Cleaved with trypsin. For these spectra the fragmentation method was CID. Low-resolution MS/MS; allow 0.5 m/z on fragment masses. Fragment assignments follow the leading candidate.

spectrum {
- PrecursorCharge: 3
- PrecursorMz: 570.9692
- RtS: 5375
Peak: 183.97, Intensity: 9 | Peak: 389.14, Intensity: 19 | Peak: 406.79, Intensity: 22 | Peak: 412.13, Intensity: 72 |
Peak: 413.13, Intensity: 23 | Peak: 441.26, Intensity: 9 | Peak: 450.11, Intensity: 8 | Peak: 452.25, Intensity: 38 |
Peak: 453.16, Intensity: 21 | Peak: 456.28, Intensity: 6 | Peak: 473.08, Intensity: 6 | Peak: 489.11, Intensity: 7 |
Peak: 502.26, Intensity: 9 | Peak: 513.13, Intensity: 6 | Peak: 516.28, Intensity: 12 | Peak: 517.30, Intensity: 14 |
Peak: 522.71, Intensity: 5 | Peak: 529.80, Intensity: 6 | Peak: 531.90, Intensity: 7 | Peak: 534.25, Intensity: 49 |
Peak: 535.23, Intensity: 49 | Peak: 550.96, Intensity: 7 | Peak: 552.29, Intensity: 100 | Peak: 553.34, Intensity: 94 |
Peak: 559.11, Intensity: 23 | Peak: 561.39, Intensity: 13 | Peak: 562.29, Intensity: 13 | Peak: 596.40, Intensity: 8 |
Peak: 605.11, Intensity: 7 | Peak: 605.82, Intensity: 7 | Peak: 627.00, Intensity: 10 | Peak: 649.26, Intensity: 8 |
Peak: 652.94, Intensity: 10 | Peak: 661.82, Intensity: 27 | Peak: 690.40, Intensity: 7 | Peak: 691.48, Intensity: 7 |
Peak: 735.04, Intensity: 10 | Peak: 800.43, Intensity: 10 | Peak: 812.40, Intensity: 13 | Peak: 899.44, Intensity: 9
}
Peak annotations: 389.14 y4, 406.79 y7(2+), 441.26 b8-H2O(2+) or b4-H2O, 450.11 b8(2+), 456.28 y8(2+), 502.26 y5, 522.71 b9-H2O(2+), 531.90 b9(2+), 596.40 b10-H2O(2+), 627.00 y11(2+), 649.26 y6, 652.94 b11-H2O(2+), 661.82 b11(2+), 690.40 b12(2+), 691.48 y12(2+), 735.04 y13(2+), 800.43 b7, 812.40 y7, 899.44 b8
Ranked matches:
#1 ELSEDLLVYFIGQGK, 90%
Modifications: none | Molecular formula: C79H123N17O25 | Calculated mass: 1709.8876 Da | Matched intensity: 26% | Backbone bonds with an ion: 9 of 14 | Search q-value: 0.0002 | Measured neutral mass: 1709.886 Da | Stretches of unproven order: E1-L2, D5-L7, Q13-K15